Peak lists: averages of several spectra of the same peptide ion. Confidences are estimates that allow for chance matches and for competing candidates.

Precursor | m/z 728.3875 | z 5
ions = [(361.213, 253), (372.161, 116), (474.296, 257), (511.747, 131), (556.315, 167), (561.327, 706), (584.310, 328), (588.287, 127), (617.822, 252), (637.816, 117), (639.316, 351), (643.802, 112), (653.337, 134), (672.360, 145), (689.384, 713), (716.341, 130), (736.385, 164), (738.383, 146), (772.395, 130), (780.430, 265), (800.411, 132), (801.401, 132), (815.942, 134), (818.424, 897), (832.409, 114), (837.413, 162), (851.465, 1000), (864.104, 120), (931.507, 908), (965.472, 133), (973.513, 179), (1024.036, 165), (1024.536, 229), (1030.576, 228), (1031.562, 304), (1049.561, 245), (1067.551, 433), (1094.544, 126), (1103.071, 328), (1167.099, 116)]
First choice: LVSFHPVAPTQGAQASTSEVHVHNLVIEQSLVSR
Conf.: 99%
Modifications: none
Intensity explained: 79%
Bonds covered: 19 of 33
Stretches of unproven order: L1-H5, P6-V7, P9-T10, Q11-G12, S18-V20, H21-N24, V32-R34
Peak labels: 361.213 is y3, 474.296 is y4, 561.327 is y5, 689.384 is y6, 818.424 is y7, 931.507 is y8, 1030.576 is y9, 815.942 is y14^2, 973.513 is y17^2, 1024.036 is y18^2, 1067.551 is y19^2, 1103.071 is y20^2, 1167.099 is y21^2, 584.310 is b5, 780.430 is b7, 851.465 is b8, 1049.561 is b10, 617.822 is b12^2, 653.337 is b13^2, 832.409 is b24^3, 672.360 is y6-NH3, 800.411 is y7-H2O, 801.401 is y7-NH3, 556.315 is a5, 372.161 is internal-SFH, 1024.536 is y18^2 13C

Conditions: The sample analysed here came from Zea mays. Ions fragmented via CID.